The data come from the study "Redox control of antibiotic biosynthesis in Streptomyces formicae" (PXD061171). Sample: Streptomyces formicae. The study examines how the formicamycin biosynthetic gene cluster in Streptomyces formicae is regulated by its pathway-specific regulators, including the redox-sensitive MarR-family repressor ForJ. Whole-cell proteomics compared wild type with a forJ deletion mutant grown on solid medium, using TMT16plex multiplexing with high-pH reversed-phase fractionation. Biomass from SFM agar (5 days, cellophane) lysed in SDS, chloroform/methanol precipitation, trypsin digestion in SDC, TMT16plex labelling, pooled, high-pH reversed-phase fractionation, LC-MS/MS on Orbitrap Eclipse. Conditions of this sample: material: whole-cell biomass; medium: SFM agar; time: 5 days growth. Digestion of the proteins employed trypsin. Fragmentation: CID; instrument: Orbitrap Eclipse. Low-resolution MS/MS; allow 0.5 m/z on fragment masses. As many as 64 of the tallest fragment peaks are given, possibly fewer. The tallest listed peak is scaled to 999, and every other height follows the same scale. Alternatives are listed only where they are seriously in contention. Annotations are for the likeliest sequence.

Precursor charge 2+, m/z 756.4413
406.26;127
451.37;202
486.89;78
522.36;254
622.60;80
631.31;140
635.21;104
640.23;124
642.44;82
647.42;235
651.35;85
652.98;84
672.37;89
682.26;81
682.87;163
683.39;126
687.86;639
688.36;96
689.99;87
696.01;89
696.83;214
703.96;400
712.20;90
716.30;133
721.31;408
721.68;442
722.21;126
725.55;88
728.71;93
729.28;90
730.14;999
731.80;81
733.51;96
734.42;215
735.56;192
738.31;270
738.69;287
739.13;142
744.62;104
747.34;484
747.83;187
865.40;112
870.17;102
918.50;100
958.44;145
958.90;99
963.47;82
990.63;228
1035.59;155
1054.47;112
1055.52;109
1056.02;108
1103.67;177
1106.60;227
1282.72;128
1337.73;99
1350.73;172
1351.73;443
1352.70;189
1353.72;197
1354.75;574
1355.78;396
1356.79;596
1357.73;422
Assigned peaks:
406.26,b1
522.36,y4
647.42,b4
651.35,y5
734.42,y6-H2O
747.34,p-H2O++
865.40,y7
990.63,b7
1035.59,y9
1103.67,b8
1106.60,y10
1337.73,b10
Suggested sequence: [+304.2071]-TAGLLTELYAR - very strong, 99%
Calculated mass: 1510.8680 Da | Precursor mass error: +0.0 ppm | Cleavages seen: 7 of 10 | Organism: Streptomyces formicae